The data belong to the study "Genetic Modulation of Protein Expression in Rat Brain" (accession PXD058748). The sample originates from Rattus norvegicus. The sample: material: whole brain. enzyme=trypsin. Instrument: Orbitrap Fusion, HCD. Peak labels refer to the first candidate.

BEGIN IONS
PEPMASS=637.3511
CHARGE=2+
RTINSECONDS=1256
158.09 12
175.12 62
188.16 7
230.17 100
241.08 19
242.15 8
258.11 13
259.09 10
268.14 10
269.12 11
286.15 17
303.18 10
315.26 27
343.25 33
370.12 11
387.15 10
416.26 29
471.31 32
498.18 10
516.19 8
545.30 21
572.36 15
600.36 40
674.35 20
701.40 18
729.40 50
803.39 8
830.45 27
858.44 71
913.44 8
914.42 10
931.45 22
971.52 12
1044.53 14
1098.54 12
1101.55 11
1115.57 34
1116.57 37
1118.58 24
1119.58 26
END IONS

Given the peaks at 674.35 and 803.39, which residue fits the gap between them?
The match is glutamate (E): gap 129.04, residue mass 129.04.

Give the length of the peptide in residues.
It has 8 residues.

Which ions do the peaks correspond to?
230.17 (intact tag), 858.44 (b5), 175.12 (y1), 729.40 (b4), 600.36 (b3), 343.25 (b1), 471.31 (b2), 416.26 (y3), 315.26 (a1), 830.45 (a5), 931.45 (y7), 545.30 (y4), 674.35 (y5), 241.08 (int(EE-H2O)), 701.40 (a4), 286.15 (y2-NH3), 572.36 (a3), 258.11 (int(QE)), 971.52 (b6), 158.09 (y1-NH3), 259.09 (int(EE)), 387.15 (int(QEE)), 303.18 (y2), 914.42 (y7-NH3), 803.39 (y6), 242.15 (int(LQ)), 913.44 (y7-H2O), 516.19 (int(QEEE))

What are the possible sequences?
(+229.16)-IQEEELQR - 99%

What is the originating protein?
StAR-related lipid transfer protein 7, mitochondrial (Stard7, A0A8I6ATX5), residues 93 to 100.